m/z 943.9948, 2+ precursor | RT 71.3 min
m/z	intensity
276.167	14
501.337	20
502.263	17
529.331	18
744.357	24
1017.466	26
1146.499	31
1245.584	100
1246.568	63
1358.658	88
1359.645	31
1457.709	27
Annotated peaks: 276.167 is y2, 501.337 is a5, 502.263 is y4, 529.331 is b5, 744.357 is y6, 1017.466 is y9, 1146.499 is y10, 1245.584 is y11, 1358.658 is y12, 1457.709 is y13
Potential peptides:
1. KTSLVIVESADNQPETR (99%)
Elemental formula: C79H135N23O30; Theoretical neutral mass: 1885.9745 Da; Precursor mass error: +0.3 ppm; Bonds covered: 8 of 16; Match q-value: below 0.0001; Observed mass: 1885.975 Da; Order not fixed by the main ion series: K1-L4, S9-D11, N12-Q13, P14-E15, T16-R17

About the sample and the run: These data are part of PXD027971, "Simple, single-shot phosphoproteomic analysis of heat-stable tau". Species in the dataset: Macaca mulatta and Rattus norvegicus. Sample conditions: material: dorsolateral prefrontal cortex; time: 7 years of age; age group: young; extract: heat-stable fraction, total lysate (unenriched). The proteins had been digested by trypsin. The mass spectrometer was Q Exactive.